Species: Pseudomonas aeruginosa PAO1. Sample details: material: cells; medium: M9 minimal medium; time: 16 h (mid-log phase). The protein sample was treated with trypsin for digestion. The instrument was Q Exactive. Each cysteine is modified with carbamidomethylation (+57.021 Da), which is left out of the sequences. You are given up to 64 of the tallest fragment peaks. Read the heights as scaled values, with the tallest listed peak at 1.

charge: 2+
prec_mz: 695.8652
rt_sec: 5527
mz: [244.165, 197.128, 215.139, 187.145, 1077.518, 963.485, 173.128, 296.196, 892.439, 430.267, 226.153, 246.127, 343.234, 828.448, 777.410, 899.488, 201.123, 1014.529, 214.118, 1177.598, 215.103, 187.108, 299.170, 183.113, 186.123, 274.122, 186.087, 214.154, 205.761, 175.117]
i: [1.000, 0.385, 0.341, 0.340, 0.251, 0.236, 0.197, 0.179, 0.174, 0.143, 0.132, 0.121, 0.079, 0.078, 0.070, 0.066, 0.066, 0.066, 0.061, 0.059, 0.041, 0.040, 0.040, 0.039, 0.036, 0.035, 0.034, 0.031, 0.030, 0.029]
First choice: ITVNADM(+15.99)SLSVPK, 99%
Elemental formula: C59H103N15O21S
Share of listed intensity explained: 90%
Bond coverage: 8 of 12
Protein: Isocitrate dehydrogenase [NADP] (icd, Q02NB5)
Location: 15-27
Organism: Pseudomonas aeruginosa
Observed mass: 1389.716 Da
Order taken from the database: I1-T2, M7-L9, P12-K13
Fragment ions:
mz,ion
173.13,internal-TV-28
183.11,internal-TV-18
186.09,internal-NA
186.12,internal-VN-28
187.11,internal-SV
187.15,a2
197.13,b2-18
201.12,internal-TV
214.12,internal-VN
215.14,b2
226.15,y2-18
244.17,y2
296.20,b3-18
343.23,y3
430.27,y4
777.41,y7
828.45,y8-64
892.44,y8
899.49,y9-64
963.49,y9
1077.52,y10